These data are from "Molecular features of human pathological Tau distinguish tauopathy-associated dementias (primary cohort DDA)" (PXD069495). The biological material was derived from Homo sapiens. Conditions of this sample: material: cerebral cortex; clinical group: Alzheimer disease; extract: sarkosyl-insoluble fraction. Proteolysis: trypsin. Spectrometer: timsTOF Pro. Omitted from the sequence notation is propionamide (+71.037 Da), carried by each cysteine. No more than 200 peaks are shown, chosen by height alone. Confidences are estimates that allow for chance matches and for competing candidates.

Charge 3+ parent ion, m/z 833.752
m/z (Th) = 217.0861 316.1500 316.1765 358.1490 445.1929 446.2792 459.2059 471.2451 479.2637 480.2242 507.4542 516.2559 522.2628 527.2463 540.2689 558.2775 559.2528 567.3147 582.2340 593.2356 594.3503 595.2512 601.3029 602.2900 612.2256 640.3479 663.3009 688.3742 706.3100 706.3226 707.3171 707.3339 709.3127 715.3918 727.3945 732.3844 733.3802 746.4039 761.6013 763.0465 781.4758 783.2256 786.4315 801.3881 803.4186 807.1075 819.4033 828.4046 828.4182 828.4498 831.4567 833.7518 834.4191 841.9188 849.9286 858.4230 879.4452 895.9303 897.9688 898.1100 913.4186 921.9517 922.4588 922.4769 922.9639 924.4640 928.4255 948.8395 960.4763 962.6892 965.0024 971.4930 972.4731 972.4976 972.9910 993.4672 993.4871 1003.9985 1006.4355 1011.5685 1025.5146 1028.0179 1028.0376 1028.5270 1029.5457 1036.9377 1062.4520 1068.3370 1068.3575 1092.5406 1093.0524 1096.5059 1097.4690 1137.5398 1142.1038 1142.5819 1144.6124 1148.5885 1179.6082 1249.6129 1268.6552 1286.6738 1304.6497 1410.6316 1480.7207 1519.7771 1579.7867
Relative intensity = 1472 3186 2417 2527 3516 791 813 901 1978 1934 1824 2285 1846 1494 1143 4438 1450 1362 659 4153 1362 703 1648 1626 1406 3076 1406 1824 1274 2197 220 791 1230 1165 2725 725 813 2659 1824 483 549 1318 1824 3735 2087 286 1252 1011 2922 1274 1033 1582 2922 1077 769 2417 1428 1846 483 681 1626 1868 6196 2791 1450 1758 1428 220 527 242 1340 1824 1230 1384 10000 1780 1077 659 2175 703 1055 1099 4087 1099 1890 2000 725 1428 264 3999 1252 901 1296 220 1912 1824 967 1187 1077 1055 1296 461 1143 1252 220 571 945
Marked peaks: none
Rank 1: not identified
Precursor neutral mass: 2498.234 Da